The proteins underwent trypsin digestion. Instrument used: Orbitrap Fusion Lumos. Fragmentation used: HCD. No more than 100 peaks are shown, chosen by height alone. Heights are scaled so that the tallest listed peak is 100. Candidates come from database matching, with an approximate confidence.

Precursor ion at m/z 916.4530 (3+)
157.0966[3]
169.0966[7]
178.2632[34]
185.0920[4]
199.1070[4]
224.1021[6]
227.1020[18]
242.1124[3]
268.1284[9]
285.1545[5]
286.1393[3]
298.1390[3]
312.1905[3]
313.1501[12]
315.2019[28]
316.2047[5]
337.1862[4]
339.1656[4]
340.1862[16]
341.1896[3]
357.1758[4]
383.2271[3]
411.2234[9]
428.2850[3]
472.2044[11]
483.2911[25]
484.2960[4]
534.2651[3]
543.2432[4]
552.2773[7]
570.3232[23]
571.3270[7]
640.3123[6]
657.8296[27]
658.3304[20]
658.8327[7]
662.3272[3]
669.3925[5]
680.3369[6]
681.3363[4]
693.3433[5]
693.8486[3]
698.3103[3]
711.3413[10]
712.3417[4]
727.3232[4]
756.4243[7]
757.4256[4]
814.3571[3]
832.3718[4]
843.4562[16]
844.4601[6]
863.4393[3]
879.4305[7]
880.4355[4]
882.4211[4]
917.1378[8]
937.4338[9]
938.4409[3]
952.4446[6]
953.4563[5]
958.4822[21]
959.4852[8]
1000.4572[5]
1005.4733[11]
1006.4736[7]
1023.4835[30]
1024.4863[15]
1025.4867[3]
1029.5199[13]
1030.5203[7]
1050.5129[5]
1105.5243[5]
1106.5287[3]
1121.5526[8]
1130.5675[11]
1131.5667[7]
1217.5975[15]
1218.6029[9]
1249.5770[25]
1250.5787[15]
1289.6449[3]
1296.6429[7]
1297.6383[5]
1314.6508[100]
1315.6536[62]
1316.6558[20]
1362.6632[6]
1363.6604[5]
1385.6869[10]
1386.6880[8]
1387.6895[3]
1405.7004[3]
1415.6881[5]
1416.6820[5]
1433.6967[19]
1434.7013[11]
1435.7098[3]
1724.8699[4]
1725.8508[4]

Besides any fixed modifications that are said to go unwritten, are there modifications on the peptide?
The answer is no.

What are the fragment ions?
y3 +PAK = 315.2019 | y5 +PA = 483.2911 | y6 +S = 570.3232 | y7 +V = 669.3925 | y8 +S = 756.4243 | y9 +S = 843.4562 | y10 +D = 958.4822 | y11 +A = 1029.5199 | y12 +T = 1130.5675 | y13 +S = 1217.5975 | y14 +P = 1314.6508 | y14 2+ = 657.8296 | y15 +A = 1385.6869 | y15 2+ = 693.3433 | y18 +PEL = 1724.8699 | b3 +GSP = 242.1124 | b4 +A = 313.1501 | b7 +PAA = 552.2773 | b9 +GA = 680.3369 | b12 +SGQ = 952.4446 | b13 +A = 1023.4835 | b15 +PE = 1249.5770 | b16 +L = 1362.6632 | b17 +A = 1433.6967 | y14-H2O = 1296.6429 | b3-H2O = 224.1021 | b7-H2O = 534.2651 | b9-H2O = 662.3272 | b13-H2O = 1005.4733 | b17-H2O = 1415.6881 | a4 = 285.1545 | a17 = 1405.7004 | internal-SP-CO = 157.0966 | internal-PA = 169.0966 | internal-SP = 185.0920 | internal-PE-CO = 199.1070 | internal-PE = 227.1020 | internal-PST-H2O = 268.1284 | internal-PST = 286.1393 | internal-APE = 298.1390 | internal-PAPA = 337.1862 | internal-PEL = 340.1862 | internal-APST = 357.1758 | internal-APEL = 411.2234 | internal-PSTAD = 472.2044 | y3 M+1 = 316.2047 | internal-PEL M+1 = 341.1896 | y5 M+1 = 484.2960 | y6 M+1 = 571.3270 | y14 2+ M+1 = 658.3304 | y14 2+ M+2 = 658.8327 | b9 M+1 = 681.3363 | y15 2+ M+1 = 693.8486 | y8 M+1 = 757.4256 | y9 M+1 = 844.4601 | b12 M+1 = 953.4563 | y10 M+1 = 959.4852 | b13-H2O M+1 = 1006.4736 | b13 M+1 = 1024.4863 | b13 M+2 = 1025.4867 | y11 M+1 = 1030.5203 | y12 M+1 = 1131.5667 | y13 M+1 = 1218.6029 | b15 M+1 = 1250.5787 | y14-H2O M+1 = 1297.6383 | y14 M+1 = 1315.6536 | y14 M+2 = 1316.6558 | b16 M+1 = 1363.6604 | y15 M+1 = 1386.6880 | y15 M+2 = 1387.6895 | b17-H2O M+1 = 1416.6820 | b17 M+1 = 1434.7013 | b17 M+2 = 1435.7098

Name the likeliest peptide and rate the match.
GSPAPAAGASGQAPELAPSTADSSVSPAPAK, 99%

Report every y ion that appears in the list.
y3, y5, y6, y7, y8, y9, y10, y11, y12, y13, y14, y15 and y18.

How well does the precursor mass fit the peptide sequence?
Error -1.4 ppm vs. calculated m/z 916.4543.

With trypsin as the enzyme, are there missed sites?
Count: 0.